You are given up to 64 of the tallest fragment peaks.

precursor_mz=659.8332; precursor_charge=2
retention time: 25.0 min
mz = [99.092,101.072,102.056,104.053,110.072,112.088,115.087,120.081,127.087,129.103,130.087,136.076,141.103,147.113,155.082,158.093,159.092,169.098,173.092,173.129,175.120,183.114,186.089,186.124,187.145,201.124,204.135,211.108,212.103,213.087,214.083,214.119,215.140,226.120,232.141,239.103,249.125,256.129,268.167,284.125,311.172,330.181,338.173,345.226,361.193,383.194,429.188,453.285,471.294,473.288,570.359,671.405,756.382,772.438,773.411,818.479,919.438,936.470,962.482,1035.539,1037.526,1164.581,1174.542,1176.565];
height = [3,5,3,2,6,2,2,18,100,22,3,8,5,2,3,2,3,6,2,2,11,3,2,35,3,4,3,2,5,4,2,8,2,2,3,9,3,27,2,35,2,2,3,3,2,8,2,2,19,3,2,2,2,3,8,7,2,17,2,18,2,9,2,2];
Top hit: [Carbamidomethyl]-PEVYNWQLGR (high, 85%)
Mods: carbamidomethylation on the N-terminus | Molecular formula: C60H87N17O17 | Calculated mass: 1317.6466 Da | Precursor error: +4.0 ppm | Intensity explained: 56% | Bonds covered: 8 of 9 | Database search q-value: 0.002
Peak annotations:
immonium Q: 101.072
immonium E: 102.056
immonium R-NH3: 112.088
a1: 127.087
immonium Y: 136.076
b1: 155.082
y1-NH3: 158.093
immonium W: 159.092
y1: 175.120
y2: 232.141
a2: 256.129
b2: 284.125
y3: 345.226
b3: 383.194
internal NWQ: 429.188
y4: 473.288
y6-NH3: 756.382
y6: 773.411
y7-NH3: 919.438
y7: 936.470
y8: 1035.539
y9: 1164.581

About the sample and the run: The sample material stems from Nitrospira moscoviensis. Experimental condition: strain: M-1; genome: NZ_CP011801.1; material: cells; medium: NOB mineral salts medium with nitrite; setting: membrane bioreactor, steady state; extract: membrane protein fraction (DDM solubilised). Protease for the digest: trypsin. Analysis was carried out on Q Exactive.